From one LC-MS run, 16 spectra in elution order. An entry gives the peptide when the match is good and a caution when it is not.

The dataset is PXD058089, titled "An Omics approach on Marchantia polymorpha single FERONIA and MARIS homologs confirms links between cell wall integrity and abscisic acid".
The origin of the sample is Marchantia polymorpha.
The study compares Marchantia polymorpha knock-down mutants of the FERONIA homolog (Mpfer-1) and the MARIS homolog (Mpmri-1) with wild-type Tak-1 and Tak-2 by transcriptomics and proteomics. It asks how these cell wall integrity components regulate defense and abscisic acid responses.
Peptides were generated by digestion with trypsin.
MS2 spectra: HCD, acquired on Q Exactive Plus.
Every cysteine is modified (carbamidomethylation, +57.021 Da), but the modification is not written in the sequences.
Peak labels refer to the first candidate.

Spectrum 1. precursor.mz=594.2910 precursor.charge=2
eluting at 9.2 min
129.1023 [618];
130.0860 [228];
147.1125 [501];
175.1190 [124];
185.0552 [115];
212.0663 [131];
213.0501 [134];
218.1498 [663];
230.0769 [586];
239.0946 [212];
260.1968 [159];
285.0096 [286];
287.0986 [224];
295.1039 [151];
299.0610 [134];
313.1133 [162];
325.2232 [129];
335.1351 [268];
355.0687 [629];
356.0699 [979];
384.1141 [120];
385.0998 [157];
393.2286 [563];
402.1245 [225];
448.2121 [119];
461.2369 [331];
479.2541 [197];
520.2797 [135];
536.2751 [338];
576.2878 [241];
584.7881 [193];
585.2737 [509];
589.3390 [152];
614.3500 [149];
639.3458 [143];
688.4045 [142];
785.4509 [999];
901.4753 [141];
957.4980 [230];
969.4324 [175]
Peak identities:
147.11 y1
218.15 y2
461.24 y5
688.40 y7
785.45 y8
393.23 y8²⁺
957.50 y10
479.25 y10²⁺
536.28 y11²⁺
230.08 b2
287.10 b3
402.12 b4
969.43 b10
129.10 y1-H2O
130.09 y1-NH3
212.07 b2-H2O
213.05 b2-NH3
384.11 b4-H2O
385.10 b4-NH3
584.79 p-H2O²⁺
585.27 p-NH3²⁺
325.22 internal PVK
Best match: DNGDPVKGGEAK with an M+1 precursor [0.99]
Calculated monoisotopic mass: 1185.5626 Da
Share of listed intensity explained: 63%
Observed mass: 1186.567 Da (M+1 peak)
Order not fixed by the main ion series: V6-K7, G8-E10

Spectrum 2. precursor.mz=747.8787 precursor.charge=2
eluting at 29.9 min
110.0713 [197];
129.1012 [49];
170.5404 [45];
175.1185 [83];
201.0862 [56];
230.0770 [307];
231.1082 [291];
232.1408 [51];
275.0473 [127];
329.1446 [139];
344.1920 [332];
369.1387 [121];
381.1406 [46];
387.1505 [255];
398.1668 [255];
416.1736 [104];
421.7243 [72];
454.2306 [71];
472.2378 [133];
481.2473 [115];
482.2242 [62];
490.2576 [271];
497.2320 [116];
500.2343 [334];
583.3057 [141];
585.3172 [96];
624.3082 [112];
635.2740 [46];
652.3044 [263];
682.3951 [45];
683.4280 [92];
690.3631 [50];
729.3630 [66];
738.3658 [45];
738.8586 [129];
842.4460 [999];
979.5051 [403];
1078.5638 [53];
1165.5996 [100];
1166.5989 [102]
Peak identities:
175.12 y1
232.14 y2
842.45 y8
421.72 y8²⁺
979.51 y9
490.26 y9²⁺
1078.56 y10
1165.60 y11
583.31 y11²⁺
230.08 b2
329.14 b3
416.17 b4
652.30 b6
481.25 y9-H2O²⁺
398.17 b4-H2O
497.23 b5-H2O
635.27 b6-NH3
624.31 a6
738.37 p-H2O²⁺
738.86 p-NH3²⁺
110.07 imm(H)
1166.60 y11 iso1
Best match: DNVSVHPTQNAVGR with an M+1 precursor [0.99]
Calculated monoisotopic mass: 1492.7383 Da
Share of listed intensity explained: 64%
Observed mass: 1493.743 Da (M+1 peak)
Order not fixed by the main ion series: D1-N2, P7-V12

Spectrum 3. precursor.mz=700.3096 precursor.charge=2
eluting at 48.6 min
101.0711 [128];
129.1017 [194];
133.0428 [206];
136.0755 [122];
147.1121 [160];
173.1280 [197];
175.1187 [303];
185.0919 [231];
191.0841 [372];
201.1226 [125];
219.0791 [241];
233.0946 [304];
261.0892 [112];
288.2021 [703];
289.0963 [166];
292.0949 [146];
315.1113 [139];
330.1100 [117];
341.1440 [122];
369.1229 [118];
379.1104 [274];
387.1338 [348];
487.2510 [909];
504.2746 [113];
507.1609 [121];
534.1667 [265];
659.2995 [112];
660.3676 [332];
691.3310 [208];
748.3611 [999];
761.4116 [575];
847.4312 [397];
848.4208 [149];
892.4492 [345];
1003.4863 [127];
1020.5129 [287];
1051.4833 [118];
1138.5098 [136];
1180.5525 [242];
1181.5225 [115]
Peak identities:
147.11 y1
487.25 y5
691.33 y7
748.36 y8
847.43 y9
1051.48 y11
1138.51 y12
261.09 b2
129.10 y1-H2O
330.11 b3-H2O
387.13 b4-H2O
534.17 b5-H2O
233.09 a2
292.09 internal SGM[Oxidation]
341.14 internal PGGE
Best match: EMSGM[Oxidation]VGGFPGGEK with an M+1 precursor [0.99]
Calculated monoisotopic mass: 1397.5955 Da
Share of listed intensity explained: 44%
Observed mass: 1398.605 Da (M+1 peak)
Order not fixed by the main ion series: E1-M2, G4-M5, G8-F9, P10-E13

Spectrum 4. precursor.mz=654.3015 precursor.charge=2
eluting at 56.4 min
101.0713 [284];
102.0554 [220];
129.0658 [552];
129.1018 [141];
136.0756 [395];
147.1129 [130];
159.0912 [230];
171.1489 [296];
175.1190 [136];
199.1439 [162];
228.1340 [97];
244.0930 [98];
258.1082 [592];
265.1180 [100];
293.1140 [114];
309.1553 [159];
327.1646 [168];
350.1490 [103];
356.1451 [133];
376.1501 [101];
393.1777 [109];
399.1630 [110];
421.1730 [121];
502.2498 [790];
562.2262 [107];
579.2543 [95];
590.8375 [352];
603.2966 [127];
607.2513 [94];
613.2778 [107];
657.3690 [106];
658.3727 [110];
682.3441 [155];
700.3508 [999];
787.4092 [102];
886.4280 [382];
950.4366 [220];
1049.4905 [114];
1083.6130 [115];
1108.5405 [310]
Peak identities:
147.11 y1
502.25 y4
603.30 y5
700.35 y6
886.43 y7
1049.49 y8
129.07 b2
258.11 b3
421.17 b4
607.25 b5
129.10 y1-H2O
682.34 y6-H2O
101.07 a2
393.18 a4
579.25 a5
265.12 internal EY-CO
293.11 internal EY
350.15 internal YW
356.15 internal PEE
102.06 imm(E)
136.08 imm(Y)
159.09 imm(W)
Best match: GAEYWPTPEEK with an M+1 precursor [0.99]
Calculated monoisotopic mass: 1305.5877 Da
Share of listed intensity explained: 68%
Observed mass: 1306.588 Da (M+1 peak)
Order not fixed by the main ion series: G1-A2, P8-E10

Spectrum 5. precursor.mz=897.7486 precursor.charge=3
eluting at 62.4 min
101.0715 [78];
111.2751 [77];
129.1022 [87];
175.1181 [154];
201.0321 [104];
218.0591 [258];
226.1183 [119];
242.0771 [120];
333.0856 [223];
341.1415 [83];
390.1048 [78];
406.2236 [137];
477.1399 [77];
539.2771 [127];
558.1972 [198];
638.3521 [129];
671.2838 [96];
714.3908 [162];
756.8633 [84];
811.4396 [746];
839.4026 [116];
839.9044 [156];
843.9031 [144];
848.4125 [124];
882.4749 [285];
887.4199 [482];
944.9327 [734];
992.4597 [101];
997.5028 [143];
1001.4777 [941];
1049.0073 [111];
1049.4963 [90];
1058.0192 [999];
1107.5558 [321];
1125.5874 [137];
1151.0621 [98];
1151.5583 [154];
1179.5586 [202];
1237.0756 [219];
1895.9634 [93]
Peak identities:
175.12 y1
714.39 y7
811.44 y8
406.22 y8²⁺
882.47 y9
997.50 y10
1125.59 y11
756.86 y15²⁺
843.90 y17²⁺
887.42 y18²⁺
944.93 y19²⁺
1001.48 y20²⁺
1058.02 y21²⁺
1107.56 y22²⁺
1151.06 y23²⁺
1179.56 y24²⁺
1237.08 y25²⁺
218.06 b2
333.09 b3
390.10 b4
477.14 b5
992.46 y20-H2O²⁺
1049.01 y21-H2O²⁺
1049.50 y21-NH3²⁺
558.20 b6-H2O
671.28 b7-H2O
1151.56 y23²⁺ iso1
Best match: GCDGSVLLDSSSNSGEKDAPPNAGSLR with an M+1 precursor [0.99]
Calculated monoisotopic mass: 2689.2250 Da
Share of listed intensity explained: 84%
Observed mass: 2690.224 Da (M+1 peak)
Order not fixed by the main ion series: G1-C2, N13-E16, P21-L26

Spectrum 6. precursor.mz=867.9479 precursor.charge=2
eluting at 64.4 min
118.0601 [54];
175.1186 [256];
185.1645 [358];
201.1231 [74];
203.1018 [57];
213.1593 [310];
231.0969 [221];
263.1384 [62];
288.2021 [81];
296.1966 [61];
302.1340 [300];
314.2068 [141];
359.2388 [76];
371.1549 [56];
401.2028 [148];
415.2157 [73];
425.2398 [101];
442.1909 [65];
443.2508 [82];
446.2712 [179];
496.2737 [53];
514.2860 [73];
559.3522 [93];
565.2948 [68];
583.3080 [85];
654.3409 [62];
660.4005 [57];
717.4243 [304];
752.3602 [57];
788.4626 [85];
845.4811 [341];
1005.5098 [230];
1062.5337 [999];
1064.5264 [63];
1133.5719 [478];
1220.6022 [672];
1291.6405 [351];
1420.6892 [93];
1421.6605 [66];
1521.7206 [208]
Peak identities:
175.12 y1
288.20 y2
359.24 y3
446.27 y4
559.35 y5
660.40 y6
717.42 y7
788.46 y8
845.48 y9
1005.51 y10
1062.53 y11
1133.57 y12
1220.60 y13
1291.64 y14
1420.69 y15
1521.72 y16
213.16 b2
314.21 b3
443.25 b4
514.29 b5
752.36 y16-H2O²⁺
296.20 b3-H2O
425.24 b4-H2O
496.27 b5-H2O
583.31 b6-H2O
654.34 b7-H2O
185.16 a2
201.12 internal VT
203.10 internal TE-CO
231.10 internal TE
302.13 internal TEA
401.20 internal VTEA
Best match: IVTEASAGCGAGTLSAIR with an M+1 precursor [0.99]
Calculated monoisotopic mass: 1732.8778 Da
Share of listed intensity explained: 93%
Observed mass: 1733.881 Da (M+1 peak)
Order not fixed by the main ion series: I1-V2

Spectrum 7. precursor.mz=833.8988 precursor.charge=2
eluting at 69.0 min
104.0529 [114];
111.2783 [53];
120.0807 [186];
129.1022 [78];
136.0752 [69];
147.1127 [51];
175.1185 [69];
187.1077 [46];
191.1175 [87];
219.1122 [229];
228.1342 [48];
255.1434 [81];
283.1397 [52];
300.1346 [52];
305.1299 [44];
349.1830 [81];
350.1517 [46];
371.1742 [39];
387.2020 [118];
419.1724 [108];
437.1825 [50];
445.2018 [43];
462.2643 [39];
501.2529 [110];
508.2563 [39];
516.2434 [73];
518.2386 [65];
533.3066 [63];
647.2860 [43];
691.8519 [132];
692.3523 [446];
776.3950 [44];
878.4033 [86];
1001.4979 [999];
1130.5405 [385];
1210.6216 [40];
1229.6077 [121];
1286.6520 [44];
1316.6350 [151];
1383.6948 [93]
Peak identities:
175.12 y1
349.18 y3
462.26 y4
533.31 y5
776.40 y7
1001.50 y9
501.25 y9²⁺
1130.54 y10
1229.61 y11
1316.64 y12
219.11 b2
350.15 b3
437.18 b4
419.17 b4-H2O
518.24 b5-H2O
647.29 b6-H2O
191.12 a2
187.11 internal SV
104.05 imm(M)
120.08 imm(F)
Best match: FAMSVEPQNEALSSR with an M+1 precursor [0.99]
Calculated monoisotopic mass: 1664.7828 Da
Share of listed intensity explained: 64%
Protein match: hydroxyacylglutathione hydrolase (MARPO_0204s0005, A0A2R6W0E7)
Observed mass: 1665.783 Da (M+1 peak)
Order not fixed by the main ion series: F1-A2, P7-Q8, N9-E10

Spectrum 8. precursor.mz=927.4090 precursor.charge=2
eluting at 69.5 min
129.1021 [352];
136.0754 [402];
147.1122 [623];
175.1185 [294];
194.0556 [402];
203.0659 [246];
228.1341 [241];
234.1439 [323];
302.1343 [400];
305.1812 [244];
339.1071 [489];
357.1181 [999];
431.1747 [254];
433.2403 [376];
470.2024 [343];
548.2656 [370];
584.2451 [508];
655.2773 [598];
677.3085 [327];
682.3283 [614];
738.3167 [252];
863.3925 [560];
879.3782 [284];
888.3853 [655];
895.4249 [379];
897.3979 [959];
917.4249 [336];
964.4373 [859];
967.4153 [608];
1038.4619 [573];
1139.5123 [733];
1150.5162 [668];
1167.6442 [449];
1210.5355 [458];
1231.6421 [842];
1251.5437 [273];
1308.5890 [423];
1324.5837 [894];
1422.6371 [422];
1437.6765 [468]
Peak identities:
147.11 y1
234.14 y2
305.18 y3
433.24 y5
548.27 y6
677.31 y7
863.39 y8
964.44 y9
1150.52 y10
1308.59 y12
1422.64 y13
203.07 b2
302.13 b3
431.17 b4
129.10 y1-H2O
Best match: SDVENGTWTWEDGAASK with an M+1 precursor [0.99]
Calculated monoisotopic mass: 1851.7911 Da
Share of listed intensity explained: 33%
Protein match: PABS domain-containing protein (AXG93_1847s1270, A0A176VIP8)
Observed mass: 1852.803 Da (M+1 peak)
Order not fixed by the main ion series: S1-D2, G6-T7, G13-A14

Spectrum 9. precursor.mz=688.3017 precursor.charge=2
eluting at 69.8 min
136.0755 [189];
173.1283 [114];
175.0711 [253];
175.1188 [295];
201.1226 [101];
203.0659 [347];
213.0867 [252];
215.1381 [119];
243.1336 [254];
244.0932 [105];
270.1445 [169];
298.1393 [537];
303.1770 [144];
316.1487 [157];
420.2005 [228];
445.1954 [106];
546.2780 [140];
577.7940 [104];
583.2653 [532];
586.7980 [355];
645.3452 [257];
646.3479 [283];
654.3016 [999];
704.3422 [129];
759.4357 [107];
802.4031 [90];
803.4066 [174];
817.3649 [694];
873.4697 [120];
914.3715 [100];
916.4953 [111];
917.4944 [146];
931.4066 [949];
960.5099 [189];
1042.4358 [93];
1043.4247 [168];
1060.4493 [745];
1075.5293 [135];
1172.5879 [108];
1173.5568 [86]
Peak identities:
175.12 y1
420.20 y3
583.27 y4
654.30 y5
817.36 y6
931.41 y7
1060.45 y8
203.07 b2
316.15 b3
445.20 b4
1042.44 y8-H2O
1043.42 y8-NH3
298.14 b3-H2O
175.07 a2
173.13 internal SL-CO
201.12 internal SL
215.14 internal LE-CO
243.13 internal LE
244.09 internal EN
136.08 imm(Y)
Best match: N[Deamidated]SLENYAYNMR [0.99]
Calculated monoisotopic mass: 1374.5874 Da
Share of listed intensity explained: 69%
Observed mass: 1374.589 Da
Order not fixed by the main ion series: N1-S2, N9-M10

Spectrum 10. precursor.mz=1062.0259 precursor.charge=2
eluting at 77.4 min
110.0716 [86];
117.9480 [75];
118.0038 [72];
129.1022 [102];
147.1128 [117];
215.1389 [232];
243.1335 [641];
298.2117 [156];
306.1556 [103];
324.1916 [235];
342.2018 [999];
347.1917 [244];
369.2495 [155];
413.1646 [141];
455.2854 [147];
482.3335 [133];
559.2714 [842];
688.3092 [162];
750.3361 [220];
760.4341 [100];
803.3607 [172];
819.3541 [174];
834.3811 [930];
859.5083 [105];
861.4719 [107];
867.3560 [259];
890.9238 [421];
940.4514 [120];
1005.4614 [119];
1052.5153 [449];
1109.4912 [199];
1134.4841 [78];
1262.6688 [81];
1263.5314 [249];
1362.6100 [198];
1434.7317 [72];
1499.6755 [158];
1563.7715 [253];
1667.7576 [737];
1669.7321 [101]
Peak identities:
147.11 y1
347.19 y3
559.27 y5
688.31 y6
819.35 y7
1005.46 y9
1263.53 y11
1362.61 y12
1499.68 y13
750.34 y13²⁺
1667.76 y15
834.38 y15²⁺
890.92 y16²⁺
940.45 y17²⁺
243.13 b2
342.20 b3
455.29 b4
760.43 b7
859.51 b8
1434.73 b13
1563.77 b14
129.10 y1-H2O
324.19 b3-H2O
215.14 a2
1052.52 p-H2O²⁺
306.16 internal PAH
413.16 internal EPDA
110.07 imm(H)
Best match: EIVLPAHVEESVMEPDAEK with an M+1 precursor [0.99]
Calculated monoisotopic mass: 2121.0300 Da
Share of listed intensity explained: 84%
Protein match: Uncharacterized protein (AXG93_2381s1380, A0A176VQ56)
Observed mass: 2122.037 Da (M+1 peak)
Order not fixed by the main ion series: E1-I2, P5-A6, S11-V12, P15-D16, A17-E18

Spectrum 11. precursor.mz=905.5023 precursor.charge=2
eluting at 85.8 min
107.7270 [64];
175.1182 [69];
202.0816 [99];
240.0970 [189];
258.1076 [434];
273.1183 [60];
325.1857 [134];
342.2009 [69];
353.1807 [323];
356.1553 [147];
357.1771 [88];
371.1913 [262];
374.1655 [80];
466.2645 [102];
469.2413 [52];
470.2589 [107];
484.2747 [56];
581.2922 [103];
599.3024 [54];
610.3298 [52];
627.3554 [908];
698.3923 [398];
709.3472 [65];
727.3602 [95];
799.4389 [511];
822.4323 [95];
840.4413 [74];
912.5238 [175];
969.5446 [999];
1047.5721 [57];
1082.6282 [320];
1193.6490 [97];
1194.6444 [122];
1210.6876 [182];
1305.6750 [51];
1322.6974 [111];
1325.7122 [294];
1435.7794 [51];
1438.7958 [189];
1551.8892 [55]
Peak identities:
175.12 y1
627.36 y6
698.39 y7
799.44 y8
912.52 y9
969.54 y10
1082.63 y11
1210.69 y12
1325.71 y13
1438.80 y14
1551.89 y15
258.11 b2
371.19 b3
484.27 b4
599.30 b5
727.36 b6
840.44 b7
610.33 y6-NH3
1193.65 y12-NH3
240.10 b2-H2O
353.18 b3-H2O
466.26 b4-H2O
581.29 b5-H2O
709.35 b6-H2O
822.43 b7-H2O
325.19 internal PGGL
342.20 internal ILD
357.18 internal LDQ
470.26 internal QILD
1194.64 y12-NH3 iso1
Best match: EQILDQLGLTAPGGLQR with an M+1 precursor [0.99]
Calculated monoisotopic mass: 1807.9792 Da
Share of listed intensity explained: 90%
Observed mass: 1808.990 Da (M+1 peak)
Order not fixed by the main ion series: E1-Q2, P12-Q16

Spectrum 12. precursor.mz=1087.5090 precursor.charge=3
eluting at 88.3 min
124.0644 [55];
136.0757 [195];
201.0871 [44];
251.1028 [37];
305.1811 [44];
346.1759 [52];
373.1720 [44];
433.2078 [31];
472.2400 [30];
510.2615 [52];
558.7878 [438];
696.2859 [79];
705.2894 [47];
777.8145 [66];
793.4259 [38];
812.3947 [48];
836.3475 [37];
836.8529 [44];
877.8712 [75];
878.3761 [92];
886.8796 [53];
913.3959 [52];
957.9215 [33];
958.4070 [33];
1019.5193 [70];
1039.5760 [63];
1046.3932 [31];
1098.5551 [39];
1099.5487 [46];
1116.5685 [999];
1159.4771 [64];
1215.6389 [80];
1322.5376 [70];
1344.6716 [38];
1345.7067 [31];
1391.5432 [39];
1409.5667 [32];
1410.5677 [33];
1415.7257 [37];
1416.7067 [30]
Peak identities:
305.18 y3
793.43 y8
1019.52 y10
510.26 y10²⁺
1116.57 y11
558.79 y11²⁺
1215.64 y12
1344.67 y13
1415.73 y14
1046.39 b9
1159.48 b10
1322.54 b11
1409.57 b12
705.29 b12²⁺
836.35 b14²⁺
886.88 b15²⁺
957.92 b17²⁺
1098.56 y11-H2O
1099.55 y11-NH3
696.29 b12-H2O²⁺
777.81 b13-H2O²⁺
877.87 b15-H2O²⁺
913.40 b16-H2O²⁺
201.09 internal AE
251.10 internal YS
373.17 internal TAAE
136.08 imm(Y)
836.85 b14²⁺ iso1
878.38 b15-H2O²⁺ iso1
1410.57 b12 iso1
Best match: NDDEDAKEELYSYVTAAEVPPEGFANVGTK with an M+2 precursor [0.90]
Calculated monoisotopic mass: 3257.4888 Da
Share of listed intensity explained: 88%
Protein match: 60S ribosomal protein L31 (AXG93_4201s1530, A0A176WCJ7)
Observed mass: 3259.505 Da (M+2 peak)
Order not fixed by the main ion series: N1-E9, Y13-V14, P21-E22, G23-V27, G28-K30

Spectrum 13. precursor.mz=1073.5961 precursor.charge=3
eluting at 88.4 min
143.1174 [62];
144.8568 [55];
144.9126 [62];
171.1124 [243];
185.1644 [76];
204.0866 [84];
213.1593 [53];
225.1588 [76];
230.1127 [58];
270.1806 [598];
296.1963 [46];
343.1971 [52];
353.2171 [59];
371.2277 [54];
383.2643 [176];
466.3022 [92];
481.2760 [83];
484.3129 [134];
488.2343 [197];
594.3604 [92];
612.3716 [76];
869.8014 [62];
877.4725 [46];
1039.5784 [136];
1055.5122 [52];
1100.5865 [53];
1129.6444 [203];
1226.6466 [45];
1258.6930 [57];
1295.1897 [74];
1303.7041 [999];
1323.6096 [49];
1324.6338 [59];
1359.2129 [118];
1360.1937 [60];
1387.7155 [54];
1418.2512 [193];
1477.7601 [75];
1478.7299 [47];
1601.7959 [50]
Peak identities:
1129.64 y11
1258.69 y12
1387.72 y13
1226.65 y23²⁺
1303.70 y25²⁺
1418.25 y27²⁺
171.11 b2
270.18 b3
383.26 b4
484.31 b5
612.37 b6
1295.19 y25-NH3²⁺
1359.21 y26-NH3²⁺
466.30 b5-H2O
594.36 b6-H2O
143.12 a2
185.16 internal VI-CO
213.16 internal VI
230.11 internal TQ
343.20 internal ITQ
Best match: AVVITQPGGPDVLQLKDVEEPSLGSSEVLIK with an M+1 precursor [0.90]
Calculated monoisotopic mass: 3216.7493 Da
Share of listed intensity explained: 71%
Protein match: Enoyl reductase (ER) domain-containing protein (AXG93_620s1240, A0A176VRH3)
Observed mass: 3217.766 Da (M+1 peak)
Order not fixed by the main ion series: A1-V2, P7-G8, G9-V18, P21-K31

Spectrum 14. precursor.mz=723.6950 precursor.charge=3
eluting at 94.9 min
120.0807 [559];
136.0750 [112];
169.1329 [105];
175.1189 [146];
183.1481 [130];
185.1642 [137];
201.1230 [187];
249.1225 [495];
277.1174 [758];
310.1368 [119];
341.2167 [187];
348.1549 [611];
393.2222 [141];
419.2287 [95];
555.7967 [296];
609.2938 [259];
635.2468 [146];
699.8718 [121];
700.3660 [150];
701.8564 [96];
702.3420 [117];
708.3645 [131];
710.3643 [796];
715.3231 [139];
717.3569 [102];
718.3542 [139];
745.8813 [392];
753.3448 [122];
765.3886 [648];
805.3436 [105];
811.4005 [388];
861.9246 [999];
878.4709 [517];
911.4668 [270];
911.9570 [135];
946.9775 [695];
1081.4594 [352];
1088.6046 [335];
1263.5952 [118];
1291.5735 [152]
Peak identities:
175.12 y1
393.22 y3
609.29 y5
708.36 y6
765.39 y7
878.47 y8
1088.60 y10
710.36 y13²⁺
745.88 y14²⁺
811.40 y15²⁺
861.92 y16²⁺
911.47 y17²⁺
946.98 y18²⁺
277.12 b2
348.15 b3
1081.46 b10
701.86 y13-NH3²⁺
249.12 a2
201.12 internal VT
120.08 imm(F)
Best match: FEAVTMAPPDPILGVSEAFR and a sodium ion in place of a proton (+21.982 Da), position not fixed by the fragments [0.90]
Observed mass: 2168.063 Da

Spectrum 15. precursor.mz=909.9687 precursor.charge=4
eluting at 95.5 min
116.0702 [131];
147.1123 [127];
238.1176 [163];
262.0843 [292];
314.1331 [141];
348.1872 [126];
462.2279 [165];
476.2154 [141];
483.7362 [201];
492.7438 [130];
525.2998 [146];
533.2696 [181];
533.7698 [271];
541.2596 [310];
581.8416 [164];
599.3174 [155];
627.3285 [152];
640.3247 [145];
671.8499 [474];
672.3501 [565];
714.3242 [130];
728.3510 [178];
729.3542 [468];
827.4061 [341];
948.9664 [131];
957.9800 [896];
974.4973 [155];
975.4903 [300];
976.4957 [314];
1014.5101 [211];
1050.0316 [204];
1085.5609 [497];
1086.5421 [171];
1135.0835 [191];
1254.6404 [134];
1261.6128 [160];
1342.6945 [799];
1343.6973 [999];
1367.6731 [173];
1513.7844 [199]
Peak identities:
147.11 y1
348.19 y4
533.77 y11²⁺
957.98 y19²⁺
1014.51 y20²⁺
1050.03 y21²⁺
1085.56 y22²⁺
1135.08 y23²⁺
728.35 b7
827.41 b8
1367.67 b13
948.97 y19-H2O²⁺
314.13 internal PTD
541.26 internal PTDVQ
640.32 internal PTDVQV
729.35 b7 iso1
Best match: IADEGLEVPTDVQVAAIPTILDGHDAAIQSFTGSGK with an M+1 precursor [0.90]
Calculated monoisotopic mass: 3634.8366 Da
Share of listed intensity explained: 41%
Protein match: RNA helicase (AXG93_4343s1000, A0A176VW14)
Observed mass: 3635.846 Da (M+1 peak)
Order not fixed by the main ion series: I1-E7, P9-Q13, P18-D25, A26-T32, G33-G35

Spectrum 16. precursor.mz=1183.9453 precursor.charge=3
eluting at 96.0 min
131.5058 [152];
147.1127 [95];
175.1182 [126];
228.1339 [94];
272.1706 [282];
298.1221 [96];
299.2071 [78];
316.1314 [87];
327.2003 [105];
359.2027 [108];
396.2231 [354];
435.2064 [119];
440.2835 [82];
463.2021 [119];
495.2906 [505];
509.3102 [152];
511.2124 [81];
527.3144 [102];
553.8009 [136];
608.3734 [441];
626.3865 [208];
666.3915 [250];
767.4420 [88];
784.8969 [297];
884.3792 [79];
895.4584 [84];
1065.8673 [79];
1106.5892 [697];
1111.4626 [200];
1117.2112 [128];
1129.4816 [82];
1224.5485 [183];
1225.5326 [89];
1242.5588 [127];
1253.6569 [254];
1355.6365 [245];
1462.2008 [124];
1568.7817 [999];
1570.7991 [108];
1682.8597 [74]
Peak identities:
175.12 y1
272.17 y2
359.20 y3
666.39 y6
767.44 y7
1106.59 y11
553.80 y11²⁺
1253.66 y12
1568.78 y15
784.90 y15²⁺
1462.20 y31²⁺
228.13 b3
327.20 b4
440.28 b5
527.31 b6
626.39 b7
509.31 b6-H2O
608.37 b7-H2O
299.21 a4
298.12 internal PSM-H2O
316.13 internal PSM
463.20 internal PSMF
511.21 internal PGGPSN[Deamidated]
Best match: AGVVLSVPGGPSN[Deamidated]GSTGASASLLPSMFPAGNTPPLSPR with an M+1 precursor [0.75] / AGVVLSVPGGPSNGSTGASASLLPSMFPAGNTPPLSPR with an M+2 precursor [0.15]
Observed mass: 3548.814 Da (M+1 peak)